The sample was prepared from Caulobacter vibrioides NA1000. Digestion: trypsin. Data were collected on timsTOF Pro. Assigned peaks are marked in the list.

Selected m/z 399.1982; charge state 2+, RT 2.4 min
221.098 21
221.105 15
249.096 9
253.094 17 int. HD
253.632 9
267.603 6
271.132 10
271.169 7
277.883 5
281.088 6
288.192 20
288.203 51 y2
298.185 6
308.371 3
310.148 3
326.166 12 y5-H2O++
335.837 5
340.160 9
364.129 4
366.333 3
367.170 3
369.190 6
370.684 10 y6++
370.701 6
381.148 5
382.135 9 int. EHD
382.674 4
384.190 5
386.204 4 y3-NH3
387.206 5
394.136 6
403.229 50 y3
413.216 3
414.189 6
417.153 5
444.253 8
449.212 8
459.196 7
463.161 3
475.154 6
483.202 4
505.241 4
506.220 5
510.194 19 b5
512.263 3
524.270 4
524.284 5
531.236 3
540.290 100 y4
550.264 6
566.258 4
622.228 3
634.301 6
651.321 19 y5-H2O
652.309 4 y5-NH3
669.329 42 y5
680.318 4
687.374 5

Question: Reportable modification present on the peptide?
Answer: Negative.

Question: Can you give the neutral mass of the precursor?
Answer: By the relation M = (m/z − 1.00728) × 2, M is 796.382 Da.

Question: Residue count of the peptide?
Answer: The peptide has 7 residues.

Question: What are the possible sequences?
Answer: GAEHDIR
Confidence in the match: firm

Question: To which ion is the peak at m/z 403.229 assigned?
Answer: Ion y3 is the peak at m/z 403.229: the last 3 residues (DIR), charge 1+.

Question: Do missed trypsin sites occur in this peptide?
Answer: No site was missed.

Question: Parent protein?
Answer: Transcription termination/antitermination protein NusA (nusA, A0A0H3C3M7), residues 47 to 53.

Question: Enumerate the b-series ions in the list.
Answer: b5.